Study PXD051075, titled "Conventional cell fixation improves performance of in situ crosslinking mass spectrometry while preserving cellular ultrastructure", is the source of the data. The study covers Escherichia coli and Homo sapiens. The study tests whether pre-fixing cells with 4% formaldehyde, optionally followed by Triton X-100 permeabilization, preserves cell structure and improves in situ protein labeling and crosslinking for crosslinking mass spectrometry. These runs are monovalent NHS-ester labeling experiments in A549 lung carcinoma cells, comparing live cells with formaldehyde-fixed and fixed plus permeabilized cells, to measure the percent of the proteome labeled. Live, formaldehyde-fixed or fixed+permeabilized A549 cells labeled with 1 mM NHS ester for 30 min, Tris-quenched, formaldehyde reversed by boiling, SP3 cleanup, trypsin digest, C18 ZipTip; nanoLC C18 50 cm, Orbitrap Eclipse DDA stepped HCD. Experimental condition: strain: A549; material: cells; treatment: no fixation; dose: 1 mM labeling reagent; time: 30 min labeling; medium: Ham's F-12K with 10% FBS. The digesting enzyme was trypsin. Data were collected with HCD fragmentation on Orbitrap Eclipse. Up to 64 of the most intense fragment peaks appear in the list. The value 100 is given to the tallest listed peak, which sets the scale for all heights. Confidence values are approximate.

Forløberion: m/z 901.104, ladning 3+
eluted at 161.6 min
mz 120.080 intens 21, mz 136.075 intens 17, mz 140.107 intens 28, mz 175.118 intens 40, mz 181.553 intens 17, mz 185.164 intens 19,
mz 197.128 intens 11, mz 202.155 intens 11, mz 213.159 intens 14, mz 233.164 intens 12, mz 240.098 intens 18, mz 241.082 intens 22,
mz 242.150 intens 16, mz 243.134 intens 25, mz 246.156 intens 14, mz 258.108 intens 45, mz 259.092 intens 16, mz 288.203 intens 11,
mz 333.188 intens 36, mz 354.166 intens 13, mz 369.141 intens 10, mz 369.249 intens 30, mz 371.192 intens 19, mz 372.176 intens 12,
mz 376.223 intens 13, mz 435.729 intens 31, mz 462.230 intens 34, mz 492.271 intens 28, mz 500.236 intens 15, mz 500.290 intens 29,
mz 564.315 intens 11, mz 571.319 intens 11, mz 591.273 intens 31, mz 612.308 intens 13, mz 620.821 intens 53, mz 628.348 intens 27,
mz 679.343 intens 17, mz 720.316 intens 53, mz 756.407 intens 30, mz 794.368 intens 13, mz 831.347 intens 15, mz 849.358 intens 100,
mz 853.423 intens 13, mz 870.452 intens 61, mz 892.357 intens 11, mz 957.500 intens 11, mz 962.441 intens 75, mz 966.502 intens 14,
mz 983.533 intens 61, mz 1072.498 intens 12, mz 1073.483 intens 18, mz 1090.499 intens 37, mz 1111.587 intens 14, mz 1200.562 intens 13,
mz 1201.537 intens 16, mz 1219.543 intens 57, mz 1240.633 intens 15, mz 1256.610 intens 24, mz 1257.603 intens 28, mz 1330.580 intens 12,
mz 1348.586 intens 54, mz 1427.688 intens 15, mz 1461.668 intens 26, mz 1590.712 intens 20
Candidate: (prop)-KK(prop)MQQNIQELEEQLEEEESAR
Match confidence: 0.70
Next best: K(prop)K(prop)MQQNIQELEEQLEEEESAR 0.15
Protein match: Myosin-9 (MYH9, P35579)
Fragment ions, assuming the first: 175.12: y1, 240.10: int. QE-18, 241.08: int. EE-18, 242.15: int. IQ, 243.13: int. EL, 246.16: y2, 258.11: int. QE, 259.09: int. EE, 333.19: y3, 354.17: int. ELE-18, 369.25: b2, 371.19: int. IQE, 372.18: int. ELE, 435.73: b6^2, 462.23: y4, 492.27: b7^2, 500.24: int. QELE, 500.29: b3, 591.27: y5, 612.31: b9-17^2, 620.82: b9^2, 628.35: b4, 720.32: y6, 756.41: b5, 831.35: y7-18, 849.36: y7, 853.42: b6-17, 870.45: b6, 962.44: y8, 966.50: b7-17, 983.53: b7, 1072.50: y9-18, 1073.48: y9-17, 1090.50: y9, 1111.59: b8, 1201.54: y10-18, 1219.54: y10, 1240.63: b9, 1330.58: y11-18, 1348.59: y11, 1461.67: y12, 1590.71: y13